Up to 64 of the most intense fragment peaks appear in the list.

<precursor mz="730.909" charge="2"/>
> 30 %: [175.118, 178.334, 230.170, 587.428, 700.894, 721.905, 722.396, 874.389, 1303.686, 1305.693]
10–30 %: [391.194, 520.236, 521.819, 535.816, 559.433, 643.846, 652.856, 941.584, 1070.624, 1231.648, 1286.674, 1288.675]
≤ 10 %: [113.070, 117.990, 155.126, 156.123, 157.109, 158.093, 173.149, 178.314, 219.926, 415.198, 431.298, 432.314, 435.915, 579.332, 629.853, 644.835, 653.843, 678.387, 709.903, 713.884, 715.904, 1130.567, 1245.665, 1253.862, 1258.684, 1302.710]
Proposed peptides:
* [TMT6plex]-K[TMT6plex]PQEESER [0.95]
Modified residues: a TMT 6/10/11-plex tag on the N-terminus and a TMT 6/10/11-plex tag on K1
Bond coverage: 5 of 7
Species: Homo sapiens
Precursor neutral mass: 1459.803 Da
Labelled peaks:
ion	m/z
y7	874.389
parent-17^2	722.396
b1	587.428
intact tag	230.170
y1	175.118
parent-18^2	721.905
y3	391.194
y4	520.236
a1	559.433
b5^2	535.816
b5	1070.624
b4	941.584
b6^2	579.332
y1-17	158.093
y1-18	157.109

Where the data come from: Sample organism: Homo sapiens. Experimental condition: material: cultured cells. Digest: trypsin. Fragmentation by HCD; spectra measured on Orbitrap Fusion Lumos.